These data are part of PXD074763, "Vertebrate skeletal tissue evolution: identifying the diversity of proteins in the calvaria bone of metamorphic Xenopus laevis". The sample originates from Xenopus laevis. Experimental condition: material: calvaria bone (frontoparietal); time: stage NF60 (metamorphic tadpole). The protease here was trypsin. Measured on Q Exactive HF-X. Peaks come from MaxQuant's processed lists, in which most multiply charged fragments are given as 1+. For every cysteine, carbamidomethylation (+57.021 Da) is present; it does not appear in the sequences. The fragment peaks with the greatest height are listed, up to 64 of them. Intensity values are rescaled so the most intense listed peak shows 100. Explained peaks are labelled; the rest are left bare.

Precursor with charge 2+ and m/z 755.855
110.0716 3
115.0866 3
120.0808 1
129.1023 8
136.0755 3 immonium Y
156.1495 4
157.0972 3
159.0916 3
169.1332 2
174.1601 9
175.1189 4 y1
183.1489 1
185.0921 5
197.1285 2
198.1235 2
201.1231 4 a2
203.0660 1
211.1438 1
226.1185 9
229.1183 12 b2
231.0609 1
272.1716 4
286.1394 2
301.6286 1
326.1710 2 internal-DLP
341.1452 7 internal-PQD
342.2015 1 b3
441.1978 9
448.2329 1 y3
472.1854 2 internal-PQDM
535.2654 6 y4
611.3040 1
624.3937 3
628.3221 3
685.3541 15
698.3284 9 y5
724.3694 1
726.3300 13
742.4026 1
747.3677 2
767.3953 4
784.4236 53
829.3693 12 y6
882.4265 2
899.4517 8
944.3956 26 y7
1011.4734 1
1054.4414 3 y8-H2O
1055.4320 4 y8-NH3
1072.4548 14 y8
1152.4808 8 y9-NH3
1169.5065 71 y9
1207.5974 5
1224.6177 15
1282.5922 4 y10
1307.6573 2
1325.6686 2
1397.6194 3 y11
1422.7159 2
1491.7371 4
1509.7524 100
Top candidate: IDLPQDMYSCLR (very strong, 99%)
Formula: C64H103N17O21S2
Explained intensity: 38%
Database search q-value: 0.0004
Residues whose order the peaks leave open: C10-L11